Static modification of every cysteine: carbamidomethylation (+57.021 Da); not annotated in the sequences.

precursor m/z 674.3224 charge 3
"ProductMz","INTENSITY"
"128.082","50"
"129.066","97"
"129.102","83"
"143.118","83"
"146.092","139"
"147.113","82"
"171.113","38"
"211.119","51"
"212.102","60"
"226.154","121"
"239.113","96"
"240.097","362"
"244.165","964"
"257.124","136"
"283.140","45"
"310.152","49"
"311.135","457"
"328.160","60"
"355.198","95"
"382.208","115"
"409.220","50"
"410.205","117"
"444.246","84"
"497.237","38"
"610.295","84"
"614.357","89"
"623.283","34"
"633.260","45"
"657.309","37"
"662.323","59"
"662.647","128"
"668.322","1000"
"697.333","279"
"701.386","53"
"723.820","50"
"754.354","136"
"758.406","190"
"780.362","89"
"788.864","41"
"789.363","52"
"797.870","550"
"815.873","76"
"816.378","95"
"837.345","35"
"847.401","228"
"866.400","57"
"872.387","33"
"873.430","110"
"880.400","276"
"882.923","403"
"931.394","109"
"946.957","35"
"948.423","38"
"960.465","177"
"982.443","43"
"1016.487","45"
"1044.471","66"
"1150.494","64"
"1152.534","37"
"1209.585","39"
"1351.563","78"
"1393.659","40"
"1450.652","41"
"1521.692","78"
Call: unidentified
Precursor neutral mass: 2019.945 Da

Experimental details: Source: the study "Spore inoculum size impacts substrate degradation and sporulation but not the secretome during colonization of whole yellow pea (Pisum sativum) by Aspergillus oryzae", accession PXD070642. The study covers Lathyrus oleraceus and Aspergillus oryzae RIB40. Recorded for this sample: material: aqueous extract of colonized pea; time: 7 days; medium: whole yellow pea (solid-state fermentation). Digestion: trypsin. The mass spectrometer used for acquisition was Orbitrap Exploris 480.